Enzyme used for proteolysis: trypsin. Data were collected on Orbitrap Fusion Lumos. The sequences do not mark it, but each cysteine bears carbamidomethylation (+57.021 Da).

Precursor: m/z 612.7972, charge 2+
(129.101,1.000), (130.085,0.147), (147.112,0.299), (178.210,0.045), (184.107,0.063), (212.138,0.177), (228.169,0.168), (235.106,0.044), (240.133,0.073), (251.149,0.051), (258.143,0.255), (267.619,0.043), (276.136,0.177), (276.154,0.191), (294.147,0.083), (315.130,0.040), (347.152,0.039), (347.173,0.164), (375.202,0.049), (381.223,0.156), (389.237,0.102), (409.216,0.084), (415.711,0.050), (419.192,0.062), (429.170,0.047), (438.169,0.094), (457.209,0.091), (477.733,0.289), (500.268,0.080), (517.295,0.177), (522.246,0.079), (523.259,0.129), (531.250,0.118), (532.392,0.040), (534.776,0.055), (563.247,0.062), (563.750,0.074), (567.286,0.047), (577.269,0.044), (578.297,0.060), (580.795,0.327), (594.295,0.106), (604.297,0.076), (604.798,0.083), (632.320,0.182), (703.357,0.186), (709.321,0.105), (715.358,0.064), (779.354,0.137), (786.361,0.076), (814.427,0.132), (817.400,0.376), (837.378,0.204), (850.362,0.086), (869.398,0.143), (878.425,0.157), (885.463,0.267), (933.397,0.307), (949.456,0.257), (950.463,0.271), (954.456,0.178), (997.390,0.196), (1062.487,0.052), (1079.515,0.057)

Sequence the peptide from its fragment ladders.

In neutral form, the 2+ precursor at m/z 612.7972 has a mass of 1223.580 Da.

From a start of water plus a proton (19.018), the y ions read from the C-terminal end:
y1 147.112: +128.094 = K
y2 276.154: +129.042 = E
y3 389.237: +113.083 = L/I
y5 632.320: +243.083 = a gap, perhaps D + Q, or E + N, or G + W
y6 779.354: +147.034 = M(+15.99)
y7 878.425: +99.071 = V
The whole peptide (MH+) lies 346.16 above the last y ion, matching a gap (residues unknown)

b ladder (N-terminus first), start = proton (1.007):
b2 276.136: +275.129 = a gap, perhaps F + Q, or K + M(+15.99)
b3 347.173: +71.037 = A

Sequence with mass gaps: <gap 275.129>AVM(ox)<gap 243.083>LEK. Any L could be I.

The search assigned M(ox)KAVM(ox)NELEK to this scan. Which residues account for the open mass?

275.129 = M(ox)K (calculated 275.130)
243.083 = NE (calculated 243.086)
Total: 1223.589 Da calculated, 1223.580 Da from the precursor.

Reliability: firm, 99%
Peak identities:
147.112  y1+
276.154  y2+
389.237  y3+
632.320  y5+
779.354  y6+
878.425  y7+
276.136  b2+
347.173  b3+
129.101  y1-H2O+
130.085  y1-NH3+
258.143  y2-H2O+
500.268  y4-H2O+
715.358  y6-CH4SO+
814.427  y7-CH4SO+
885.463  y8-CH4SO+
212.138  b2-CH4SO+
Further peaks fit a co-eluting peptide: VKM(ox)TYEYM(ox)K [z=2] - b2+ 228.169, y2+ 294.147, b3+ 375.202, y3+ 457.209, y6+ 850.362, y7+ 997.390